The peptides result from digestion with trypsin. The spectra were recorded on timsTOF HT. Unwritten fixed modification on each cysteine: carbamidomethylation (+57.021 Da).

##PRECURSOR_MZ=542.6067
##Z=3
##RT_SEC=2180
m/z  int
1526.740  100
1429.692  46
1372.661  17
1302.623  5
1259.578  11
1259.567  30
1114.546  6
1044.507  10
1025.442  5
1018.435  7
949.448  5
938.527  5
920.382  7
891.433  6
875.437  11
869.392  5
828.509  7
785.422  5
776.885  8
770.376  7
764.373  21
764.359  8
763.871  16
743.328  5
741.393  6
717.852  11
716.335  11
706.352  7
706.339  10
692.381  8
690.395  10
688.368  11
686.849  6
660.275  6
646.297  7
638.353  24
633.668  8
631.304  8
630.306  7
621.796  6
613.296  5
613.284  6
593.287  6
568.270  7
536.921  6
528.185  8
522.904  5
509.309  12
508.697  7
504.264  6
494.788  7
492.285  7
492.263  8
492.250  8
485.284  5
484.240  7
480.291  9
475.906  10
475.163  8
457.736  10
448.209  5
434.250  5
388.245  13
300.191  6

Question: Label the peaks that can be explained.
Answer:
  509.309 y4
  638.353 y5 +Q(+0.98)
  785.422 y6 +F
  457.736 y7++ +E
  1259.578 y10 +SEE
  1372.661 y11 +I
  1429.692 y12 +G
  1526.740 y13 +P
  763.871 y13++
  492.285 y4-NH3
  706.339 y12-H2O++
  484.240 internal PGISE
  492.250 internal Q(+0.98)KYA
  613.284 internal PGISEE
  764.373 y13++ iso1

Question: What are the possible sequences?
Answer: VPGISEEEFQ(+0.98)KYAK
How sure: almost certain, 99%

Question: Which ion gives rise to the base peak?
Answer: Ion y13 is the peak at m/z 1526.740: the last 13 residues (PGISEEEFQKYAK), charge 1+.